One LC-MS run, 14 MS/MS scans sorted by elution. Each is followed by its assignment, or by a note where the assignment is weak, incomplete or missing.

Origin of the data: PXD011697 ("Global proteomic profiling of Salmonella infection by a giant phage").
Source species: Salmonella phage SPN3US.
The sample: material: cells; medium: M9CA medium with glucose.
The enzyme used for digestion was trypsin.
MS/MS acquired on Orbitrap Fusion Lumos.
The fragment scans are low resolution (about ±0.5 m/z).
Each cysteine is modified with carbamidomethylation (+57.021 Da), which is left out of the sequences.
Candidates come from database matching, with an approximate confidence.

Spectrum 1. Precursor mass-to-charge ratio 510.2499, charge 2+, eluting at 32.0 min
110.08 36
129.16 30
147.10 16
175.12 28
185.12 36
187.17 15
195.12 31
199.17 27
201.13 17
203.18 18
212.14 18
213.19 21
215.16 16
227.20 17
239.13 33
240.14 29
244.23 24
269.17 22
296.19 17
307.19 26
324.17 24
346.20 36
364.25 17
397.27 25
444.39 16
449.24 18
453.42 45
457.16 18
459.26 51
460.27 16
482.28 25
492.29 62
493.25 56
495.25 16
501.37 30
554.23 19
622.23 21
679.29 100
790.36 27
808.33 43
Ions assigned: 679.29: y6; 459.26: y4; 453.42: y8(2+); 808.33: y7; 346.20: y3; 195.12: b2-17; 501.37: p-18(2+); 175.12: y1; 790.36: y7-18; 324.17: b3-17; 622.23: y5; 212.14: b2; 460.27: y4 isotope; 215.16: y2-17
Sequence: NPEGYINGR, probability 0.99
Mods: none; Protein match: dihydrofolate reductase (SPN3US_0058, G5DEF1); Protein's organism: Salmonella phage; Observed mass: 1018.485 Da

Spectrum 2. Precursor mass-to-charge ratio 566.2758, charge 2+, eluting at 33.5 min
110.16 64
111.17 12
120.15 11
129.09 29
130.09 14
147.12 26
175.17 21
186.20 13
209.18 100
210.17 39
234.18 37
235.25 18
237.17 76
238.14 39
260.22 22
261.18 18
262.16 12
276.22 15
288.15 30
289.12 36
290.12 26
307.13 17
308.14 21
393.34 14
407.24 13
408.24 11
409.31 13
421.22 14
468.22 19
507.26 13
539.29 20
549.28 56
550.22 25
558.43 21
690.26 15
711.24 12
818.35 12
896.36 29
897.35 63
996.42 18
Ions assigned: 209.18: a2; 237.17: b2; 234.18: y2; 129.09: y1-18; 147.12: y1; 507.26: y5
Sequence: HVWTTTGDSK, probability 0.90
Mods: none; Observed mass: 1130.537 Da

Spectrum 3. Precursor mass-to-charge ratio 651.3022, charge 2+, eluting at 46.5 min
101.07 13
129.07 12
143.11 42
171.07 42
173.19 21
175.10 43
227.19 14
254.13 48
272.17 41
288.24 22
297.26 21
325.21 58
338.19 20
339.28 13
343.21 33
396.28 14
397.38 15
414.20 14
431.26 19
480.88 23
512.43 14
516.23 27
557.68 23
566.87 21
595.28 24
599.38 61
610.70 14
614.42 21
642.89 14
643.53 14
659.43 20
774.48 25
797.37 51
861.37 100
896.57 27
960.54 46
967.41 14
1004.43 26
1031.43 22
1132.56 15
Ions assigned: 175.10: y1; 143.11: a2; 171.07: b2; 338.19: y2; 414.20: b4; 396.28: b4-18
Sequence: IGQDQM(ox)QFYR, probability 0.90
Mods: oxidation on M6; Observed mass: 1300.590 Da

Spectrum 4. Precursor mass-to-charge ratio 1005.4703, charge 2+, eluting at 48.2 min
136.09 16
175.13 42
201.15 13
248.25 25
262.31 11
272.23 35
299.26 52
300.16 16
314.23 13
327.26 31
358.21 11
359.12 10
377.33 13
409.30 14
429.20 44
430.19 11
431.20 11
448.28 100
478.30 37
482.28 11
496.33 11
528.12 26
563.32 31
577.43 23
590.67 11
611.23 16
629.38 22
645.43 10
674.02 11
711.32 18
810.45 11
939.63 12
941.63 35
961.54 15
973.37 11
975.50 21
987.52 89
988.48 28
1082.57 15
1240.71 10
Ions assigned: 299.26: a2; 175.13: y1; 478.30: y4-18; 272.23: y2; 327.26: b2; 711.32: y6; 1082.57: y10; 409.30: y3; 496.33: y4; 810.45: y7; 1240.71: y12
Sequence: YYINDTGTGNTVNTSHPR, probability 0.99
Mods: none; Observed mass: 2008.926 Da

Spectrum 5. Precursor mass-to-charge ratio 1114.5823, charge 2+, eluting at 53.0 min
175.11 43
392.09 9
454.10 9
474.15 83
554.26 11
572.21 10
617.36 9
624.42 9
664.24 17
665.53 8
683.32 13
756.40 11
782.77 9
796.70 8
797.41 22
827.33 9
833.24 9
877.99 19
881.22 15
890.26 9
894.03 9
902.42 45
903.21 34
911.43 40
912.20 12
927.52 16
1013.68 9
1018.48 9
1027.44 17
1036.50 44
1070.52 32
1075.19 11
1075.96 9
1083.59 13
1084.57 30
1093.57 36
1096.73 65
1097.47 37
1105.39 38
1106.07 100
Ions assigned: 474.15: y4; 175.11: y1; 911.43: y16(2+); 1105.39: p-18(2+); 877.99: b16(2+); 664.24: b6; 927.52: y8; 1083.59: y9; 572.21: y5-17; 1018.48: a10 or b19-18(2+)
Sequence: SFGDTRPGNNVRPQLDSVIR, probability 0.90
Mods: none; Observed mass: 2227.150 Da

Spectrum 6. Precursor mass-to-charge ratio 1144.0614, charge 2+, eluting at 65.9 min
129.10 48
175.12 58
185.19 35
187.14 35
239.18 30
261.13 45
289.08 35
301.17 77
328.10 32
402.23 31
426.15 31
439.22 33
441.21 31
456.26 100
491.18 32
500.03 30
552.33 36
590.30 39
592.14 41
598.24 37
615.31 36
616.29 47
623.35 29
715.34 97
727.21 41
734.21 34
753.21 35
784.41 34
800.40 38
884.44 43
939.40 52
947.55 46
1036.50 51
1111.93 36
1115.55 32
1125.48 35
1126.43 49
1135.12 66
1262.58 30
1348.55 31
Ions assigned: 456.26: y4; 1135.12: p-18(2+); 175.12: y1; 939.40: b8; 1036.50: y18(2+); 616.29: b6; 947.55: y8; 800.40: y7; 598.24: b6-18; 784.41: b7-18; 402.23: b4; 1348.55: y12
Sequence: SQGETLWHTSNVFTNEPALR, probability 0.90
Mods: none; Observed mass: 2286.108 Da

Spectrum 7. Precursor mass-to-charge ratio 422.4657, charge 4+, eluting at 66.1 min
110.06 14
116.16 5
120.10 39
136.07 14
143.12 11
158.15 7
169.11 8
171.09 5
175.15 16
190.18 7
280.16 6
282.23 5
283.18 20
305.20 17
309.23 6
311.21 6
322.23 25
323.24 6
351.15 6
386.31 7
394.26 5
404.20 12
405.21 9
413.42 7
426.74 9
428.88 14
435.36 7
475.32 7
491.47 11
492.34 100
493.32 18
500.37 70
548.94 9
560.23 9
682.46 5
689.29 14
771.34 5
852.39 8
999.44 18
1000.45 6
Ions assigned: 492.34: y4; 500.37: b8(2+); 120.10: imm F; 322.23: y2; 283.18: a2; 999.44: b8; 493.32: y4 isotope; 305.20: y2-17; 175.15: y1; 110.06: imm H; 689.29: y12(2+); 136.07: imm Y; 491.47: b8-18(2+); 548.94: b9(2+); 560.23: b4-17; 435.36: y3; 386.31: b6(2+); 475.32: y4-17; 158.15: y1-17; 1000.45: b8 isotope; 311.21: b2; 771.34: b6
Sequence: FYEHHGIDPVGIFR, probability 0.99
Mods: none; Observed mass: 1685.834 Da

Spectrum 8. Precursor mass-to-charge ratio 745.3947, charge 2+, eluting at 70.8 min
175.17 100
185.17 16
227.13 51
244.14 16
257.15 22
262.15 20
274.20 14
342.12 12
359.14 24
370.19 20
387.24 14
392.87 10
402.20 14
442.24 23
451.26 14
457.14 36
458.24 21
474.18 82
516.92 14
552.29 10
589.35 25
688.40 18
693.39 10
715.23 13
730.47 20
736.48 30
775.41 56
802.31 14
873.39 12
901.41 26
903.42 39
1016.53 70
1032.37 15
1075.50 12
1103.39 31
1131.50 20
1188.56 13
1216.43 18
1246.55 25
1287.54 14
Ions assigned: 175.17: y1; 474.18: b4; 1016.53: y9; 775.41: y7; 227.13: b2-17; 903.42: y8; 457.14: b4-17; 1103.39: b10; 736.48: p-18(2+); 901.41: b8; 1246.55: y11; 589.35: y5; 359.14: b3; 257.15: y2-17; 458.24: y4; 1131.50: y10; 370.19: y3-17; 1216.43: b11; 688.40: y6; 244.14: b2; 1032.37: b9; 802.31: b7; 387.24: y3; 451.26: b8(2+); 274.20: y2; 516.92: b9(2+); 1188.56: a11; 715.23: b6; 342.12: b3-17; 1075.50: a10; 873.39: a8; 552.29: b10(2+)
Sequence: SRDDLQSVMALVR, probability 0.99
Mods: none; Observed mass: 1488.775 Da

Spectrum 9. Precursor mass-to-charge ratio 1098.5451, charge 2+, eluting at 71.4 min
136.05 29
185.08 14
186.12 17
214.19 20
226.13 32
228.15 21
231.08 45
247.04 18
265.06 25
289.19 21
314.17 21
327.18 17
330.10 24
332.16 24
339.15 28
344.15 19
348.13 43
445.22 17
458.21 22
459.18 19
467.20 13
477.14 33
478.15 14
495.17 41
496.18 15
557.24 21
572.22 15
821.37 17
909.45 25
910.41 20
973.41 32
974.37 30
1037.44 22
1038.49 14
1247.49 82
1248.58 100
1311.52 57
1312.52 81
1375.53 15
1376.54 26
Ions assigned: 348.13: b3-18; 495.17: b4; 477.14: b4-18; 265.06: b2; 1037.44: y10; 289.19: y3; 214.19: y2-18; 247.04: b2-18; 821.37: b7; 1375.53: y13; 496.18: b4 isotope; 478.15: b4-18 isotope; 1038.49: y10 isotope; 467.20: a4
Sequence: YTTEINVPQIGGVM(ox)QM(ox)LGGR, probability 0.90
Mods: oxidation on M14 and oxidation on M16; Observed mass: 2195.076 Da

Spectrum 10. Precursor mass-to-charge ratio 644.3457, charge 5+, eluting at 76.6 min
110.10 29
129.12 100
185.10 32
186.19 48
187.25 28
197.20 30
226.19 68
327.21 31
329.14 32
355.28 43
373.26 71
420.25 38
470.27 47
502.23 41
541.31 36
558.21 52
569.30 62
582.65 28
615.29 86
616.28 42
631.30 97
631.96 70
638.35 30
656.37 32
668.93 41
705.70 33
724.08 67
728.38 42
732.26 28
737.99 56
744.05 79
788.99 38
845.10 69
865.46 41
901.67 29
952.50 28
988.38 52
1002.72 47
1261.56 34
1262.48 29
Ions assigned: 631.30: y11(2+); 615.29: y5; 744.05: y20(3+); 373.26: y3; 845.10: y15(2+); 724.08: y13(2+); 569.30: b5; 988.38: b9; 470.27: b4; 1002.72: y18(2+); 355.28: b3; 616.28: y5 isotope; 728.38: y6; 502.23: y4; 668.93: y18(3+); 865.46: y7; 1261.56: y11; 329.14: b6(2+); 656.37: b6; 327.21: a3; 638.35: b6-18; 110.10: imm H; 1262.48: y11 isotope; 901.67: y16(2+); 582.65: y10(2+); 952.50: y17(2+)
Sequence: KIIDVSGCDPQTTLLEGKPLADHLLEPTR isolated at M+1, probability 0.90
Mods: only the fixed ones; Observed mass: 3216.692 Da (M+1 peak)

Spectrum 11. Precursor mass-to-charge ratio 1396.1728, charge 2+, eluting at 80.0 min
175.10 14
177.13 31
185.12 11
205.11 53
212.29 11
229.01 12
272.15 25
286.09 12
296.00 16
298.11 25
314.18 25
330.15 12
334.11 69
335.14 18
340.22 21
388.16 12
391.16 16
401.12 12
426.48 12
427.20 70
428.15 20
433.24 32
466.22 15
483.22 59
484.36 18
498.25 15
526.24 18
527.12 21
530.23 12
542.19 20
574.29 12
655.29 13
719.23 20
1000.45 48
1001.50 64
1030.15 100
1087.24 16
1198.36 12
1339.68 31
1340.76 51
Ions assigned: 334.11: b3; 483.22: y4; 205.11: b2; 1000.45: y9; 433.24: b4; 177.13: a2; 1339.68: y12; 272.15: y2; 484.36: y4 isotope; 1087.24: y19(2+); 466.22: y4-17; 175.10: y1
Sequence: GFEVWDPSELYEPNKPTGYVPNPR, probability 0.90
Mods: none; Protein match: Putative virion structural protein 26 (SPN3US_0259, G5DF02); Protein's organism: Salmonella phage; Observed mass: 2790.331 Da

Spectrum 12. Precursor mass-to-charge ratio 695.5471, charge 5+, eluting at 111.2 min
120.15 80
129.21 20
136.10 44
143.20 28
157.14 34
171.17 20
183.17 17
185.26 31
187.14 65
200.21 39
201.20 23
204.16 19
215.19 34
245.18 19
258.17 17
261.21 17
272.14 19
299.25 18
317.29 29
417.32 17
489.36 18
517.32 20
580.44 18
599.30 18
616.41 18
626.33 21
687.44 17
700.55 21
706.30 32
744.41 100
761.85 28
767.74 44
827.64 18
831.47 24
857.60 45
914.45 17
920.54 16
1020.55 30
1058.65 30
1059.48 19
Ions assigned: 120.15: imm F; 187.14: a2; 767.74: y20(3+); 136.10: imm Y; 215.19: b2; 706.30: y18(3+); 1058.65: y18(2+); 317.29: y3; 626.33: y6; 129.21: y1-18; 245.18: y5(2+); 204.16: y2; 299.25: y3-18; 599.30: b6; 827.64: y14(2+); 489.36: y5; 580.44: y10(2+); 914.45: b9; 258.17: a3
Sequence: TLAAELADEFLAIYNANHLDEYRVDHGDIGK, probability 0.90
Mods: none; Observed mass: 3472.699 Da

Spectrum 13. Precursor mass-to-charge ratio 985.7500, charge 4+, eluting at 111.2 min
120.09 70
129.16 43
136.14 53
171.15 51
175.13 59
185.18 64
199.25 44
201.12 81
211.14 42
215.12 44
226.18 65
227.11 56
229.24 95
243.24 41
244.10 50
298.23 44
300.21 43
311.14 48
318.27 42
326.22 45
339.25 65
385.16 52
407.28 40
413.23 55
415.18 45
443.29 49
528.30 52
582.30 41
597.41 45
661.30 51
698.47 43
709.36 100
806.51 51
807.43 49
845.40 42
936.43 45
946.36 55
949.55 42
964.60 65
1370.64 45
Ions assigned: 120.09: imm F; 185.18: y3(2+); 175.13: y1; 661.30: b6; 1370.64: y12; 845.40: b8; 949.55: y17(2+)
Sequence: GHHTDIAIIM(ox)GLAGNLPDTVDIDAIPSFIQDVNTHGR, probability 0.60
Observed mass: 3938.971 Da

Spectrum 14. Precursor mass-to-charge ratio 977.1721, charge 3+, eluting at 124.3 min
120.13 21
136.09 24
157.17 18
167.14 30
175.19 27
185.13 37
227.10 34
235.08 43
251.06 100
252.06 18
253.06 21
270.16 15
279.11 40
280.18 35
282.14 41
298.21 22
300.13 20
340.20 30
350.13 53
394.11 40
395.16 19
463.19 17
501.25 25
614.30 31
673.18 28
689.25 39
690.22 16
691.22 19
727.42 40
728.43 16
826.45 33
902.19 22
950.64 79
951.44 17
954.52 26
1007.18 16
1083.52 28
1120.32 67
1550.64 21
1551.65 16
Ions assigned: 251.06: a2; 950.64: y16(2+); 1120.32: y19(2+); 394.11: b3; 727.42: y6; 279.11: b2; 826.45: y7; 614.30: y5; 1083.52: y9; 673.18: b6-18; 175.19: y1; 954.52: y8; 501.25: y4; 136.09: imm Y; 902.19: y15(2+); 691.22: b6; 463.19: a4; 728.43: y6 isotope; 1007.18: y17(2+)
Sequence: DYDPSLPELPHDPEQIEQVLLNIVR, probability 0.99
Mods: none; Observed mass: 2928.494 Da